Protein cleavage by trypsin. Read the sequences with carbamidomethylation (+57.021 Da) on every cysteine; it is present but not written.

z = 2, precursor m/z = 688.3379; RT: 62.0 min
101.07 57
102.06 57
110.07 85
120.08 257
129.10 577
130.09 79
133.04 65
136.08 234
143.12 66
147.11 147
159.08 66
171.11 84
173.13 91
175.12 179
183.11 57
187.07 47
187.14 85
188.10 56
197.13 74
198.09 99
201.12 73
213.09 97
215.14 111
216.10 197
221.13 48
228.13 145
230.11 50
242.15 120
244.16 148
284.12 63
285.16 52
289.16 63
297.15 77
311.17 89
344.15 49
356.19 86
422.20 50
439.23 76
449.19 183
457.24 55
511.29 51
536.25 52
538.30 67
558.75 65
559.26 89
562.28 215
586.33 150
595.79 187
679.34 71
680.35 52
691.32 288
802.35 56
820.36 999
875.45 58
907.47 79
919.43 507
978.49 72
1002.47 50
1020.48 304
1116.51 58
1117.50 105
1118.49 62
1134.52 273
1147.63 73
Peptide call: AGINTVEELCNR (99%)
Formula: C55H94N18O21S
Theoretical neutral mass: 1374.6562 Da
Mass error: +3.7 ppm
Explained intensity: 59%
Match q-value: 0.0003
Precursor neutral mass: 1374.661 Da
Stretches of unproven order: A1-I3
Peak identities: 175.12 y1 +R, 289.16 y2 +N, 449.19 y3 +C, 562.28 y4 +L, 691.32 y5 +E, 820.36 y6 +E, 919.43 y7 +V, 1020.48 y8 +T, 1134.52 y9 +N, 242.15 b3 +AGI, 356.19 b4 +N, 457.24 b5 +T, 802.35 y6-H2O, 1002.47 y8-H2O, 1116.51 y9-H2O, 558.75 y9-H2O++, 559.26 y9-NH3++, 439.23 b5-H2O, 538.30 b6-H2O, 101.07 a2, 679.34 prec-H2O++, 143.12 int(GI-CO), 171.11 int(GI), 173.13 int(TV-CO), 183.11 int(TV-H2O), 188.10 int(NT-CO), 198.09 int(NT-H2O), 201.12 int(TV), 216.10 int(NT), 228.13 int(IN), 285.16 int(GIN), 102.06 Imm-E, 133.04 Imm-C(cam)